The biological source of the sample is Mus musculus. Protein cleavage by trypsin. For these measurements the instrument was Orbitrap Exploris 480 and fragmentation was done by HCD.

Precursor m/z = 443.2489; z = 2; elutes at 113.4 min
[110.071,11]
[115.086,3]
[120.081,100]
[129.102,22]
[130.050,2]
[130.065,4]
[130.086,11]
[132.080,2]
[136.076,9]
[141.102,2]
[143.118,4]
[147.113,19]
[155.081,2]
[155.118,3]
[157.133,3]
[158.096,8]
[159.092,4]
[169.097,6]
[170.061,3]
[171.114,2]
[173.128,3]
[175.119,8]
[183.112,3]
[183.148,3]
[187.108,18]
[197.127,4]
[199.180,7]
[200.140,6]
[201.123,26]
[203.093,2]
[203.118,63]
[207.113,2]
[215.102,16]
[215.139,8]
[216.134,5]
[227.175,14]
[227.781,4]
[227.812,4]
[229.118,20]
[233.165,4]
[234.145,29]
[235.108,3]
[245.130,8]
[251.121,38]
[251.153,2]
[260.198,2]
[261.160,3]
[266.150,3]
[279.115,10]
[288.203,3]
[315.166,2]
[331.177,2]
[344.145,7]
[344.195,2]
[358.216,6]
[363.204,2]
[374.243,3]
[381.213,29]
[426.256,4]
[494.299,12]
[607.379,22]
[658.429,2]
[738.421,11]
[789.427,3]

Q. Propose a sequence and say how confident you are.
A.
1. FMLLFSK | 0.99

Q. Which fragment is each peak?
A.
120.081,immonium F
129.102,y1-H2O
130.086,y1-NH3
147.113,y1
199.180,int. LL-CO
207.113,int. FS-CO
216.134,y2-H2O
227.175,int. LL
233.165,int. LF-CO
234.145,y2
235.108,int. FS
245.130,int. ML
251.121,a2
261.160,int. LF
279.115,b2
358.216,int. MLL
363.204,y3-H2O
374.243,int. LLF
381.213,y3
494.299,y4
607.379,y5
738.421,y6

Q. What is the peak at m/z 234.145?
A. At m/z 234.145 the ion is y2, which denotes the last 2 residues (SK), charge 1+.

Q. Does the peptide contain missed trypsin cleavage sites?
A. No missed sites.